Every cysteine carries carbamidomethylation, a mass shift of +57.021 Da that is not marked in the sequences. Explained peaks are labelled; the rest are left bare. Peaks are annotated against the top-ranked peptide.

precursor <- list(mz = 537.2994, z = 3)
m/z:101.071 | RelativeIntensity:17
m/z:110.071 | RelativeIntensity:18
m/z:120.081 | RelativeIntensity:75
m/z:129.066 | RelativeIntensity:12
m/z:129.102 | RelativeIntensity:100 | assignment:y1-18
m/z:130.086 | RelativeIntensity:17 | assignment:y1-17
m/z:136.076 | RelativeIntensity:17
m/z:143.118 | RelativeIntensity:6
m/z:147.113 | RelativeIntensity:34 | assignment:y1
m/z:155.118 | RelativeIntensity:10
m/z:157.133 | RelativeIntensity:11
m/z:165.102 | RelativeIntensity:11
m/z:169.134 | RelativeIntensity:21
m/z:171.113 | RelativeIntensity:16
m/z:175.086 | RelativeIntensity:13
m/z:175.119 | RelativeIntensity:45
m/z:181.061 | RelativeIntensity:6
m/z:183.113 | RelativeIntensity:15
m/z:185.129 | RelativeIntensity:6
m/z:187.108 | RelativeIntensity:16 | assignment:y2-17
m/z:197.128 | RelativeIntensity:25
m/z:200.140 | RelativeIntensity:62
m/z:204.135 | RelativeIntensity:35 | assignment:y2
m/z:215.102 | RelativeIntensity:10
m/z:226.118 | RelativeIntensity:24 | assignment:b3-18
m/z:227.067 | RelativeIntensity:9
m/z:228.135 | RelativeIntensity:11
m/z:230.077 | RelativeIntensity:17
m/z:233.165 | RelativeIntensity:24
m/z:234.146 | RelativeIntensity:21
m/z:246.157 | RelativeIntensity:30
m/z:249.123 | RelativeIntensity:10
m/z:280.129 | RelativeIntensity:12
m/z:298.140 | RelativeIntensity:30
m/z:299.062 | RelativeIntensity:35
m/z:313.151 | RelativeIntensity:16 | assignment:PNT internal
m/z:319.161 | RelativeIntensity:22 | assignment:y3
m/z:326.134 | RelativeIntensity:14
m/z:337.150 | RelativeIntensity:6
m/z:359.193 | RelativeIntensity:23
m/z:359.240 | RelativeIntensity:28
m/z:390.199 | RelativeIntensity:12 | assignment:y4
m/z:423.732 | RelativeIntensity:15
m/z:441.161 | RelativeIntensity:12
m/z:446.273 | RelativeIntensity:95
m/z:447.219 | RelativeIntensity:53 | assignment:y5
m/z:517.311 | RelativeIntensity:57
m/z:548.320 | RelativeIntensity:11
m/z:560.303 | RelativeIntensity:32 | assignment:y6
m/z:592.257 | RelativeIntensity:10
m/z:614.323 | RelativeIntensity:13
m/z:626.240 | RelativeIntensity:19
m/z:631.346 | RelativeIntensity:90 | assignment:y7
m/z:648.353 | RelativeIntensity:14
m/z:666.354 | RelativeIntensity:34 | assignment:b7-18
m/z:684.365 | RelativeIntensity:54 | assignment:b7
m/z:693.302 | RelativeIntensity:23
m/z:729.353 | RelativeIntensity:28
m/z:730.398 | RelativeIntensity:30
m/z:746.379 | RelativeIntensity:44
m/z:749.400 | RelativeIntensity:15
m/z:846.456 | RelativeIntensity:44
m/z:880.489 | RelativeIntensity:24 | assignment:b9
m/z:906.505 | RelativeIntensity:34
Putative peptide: GSVKPNTPVVAIGADGK (almost certain)
Modifications: none; Calculated mass: 1608.8835 Da; Cleavages seen: 9 of 16; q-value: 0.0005; Neutral mass: 1608.876 Da; Stretches of unproven order: G1-T7, P8-V9

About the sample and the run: Peptides were generated by digestion with trypsin. Spectra were recorded on Q Exactive HF using HCD fragmentation.